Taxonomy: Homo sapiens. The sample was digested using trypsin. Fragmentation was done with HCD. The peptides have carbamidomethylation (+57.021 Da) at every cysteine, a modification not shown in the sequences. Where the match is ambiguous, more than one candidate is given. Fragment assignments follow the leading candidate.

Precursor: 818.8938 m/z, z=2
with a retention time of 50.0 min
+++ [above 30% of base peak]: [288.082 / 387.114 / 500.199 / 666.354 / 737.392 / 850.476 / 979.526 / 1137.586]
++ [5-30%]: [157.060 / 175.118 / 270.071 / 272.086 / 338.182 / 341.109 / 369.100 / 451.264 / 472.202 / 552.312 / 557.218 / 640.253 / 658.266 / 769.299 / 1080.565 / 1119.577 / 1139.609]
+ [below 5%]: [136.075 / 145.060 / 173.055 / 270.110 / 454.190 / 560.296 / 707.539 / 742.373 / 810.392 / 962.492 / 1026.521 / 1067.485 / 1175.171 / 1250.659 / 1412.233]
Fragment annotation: 175.118 y1 | 338.182 y2 | 451.264 y3 | 552.312 y4 | 666.354 y5 | 737.392 y6 | 850.476 y7 | 979.526 y8 | 1080.565 y9 | 1137.586 y10 | 1250.659 y11 | 157.060 b2 | 272.086 b3 | 387.114 b4 | 500.199 b5 | 557.218 b6 | 658.266 b7 | 962.492 y8-NH3 | 1119.577 y10-H2O | 560.296 y10-H2O++ | 369.100 b4-H2O | 640.253 b7-H2O | 769.299 b8-H2O | 472.202 a5 | 145.060 int. GD-CO | 173.055 int. GD | 288.082 int. GDD | 136.075 imm Y
First choice: (ac)-GGDDLGTEIANTLYR
Assignment confidence: secure
Chemical formula: C69H109N19O27
Precursor mass error: -0.6 ppm
Intensity explained: 91%
Bonds covered: 13 of 14
Protein match: Exosome complex component RRP42 (EXOSC7, Q15024)
Residues: 97-111
Organism: Homo sapiens
Order not shown by the fragments: G1-G2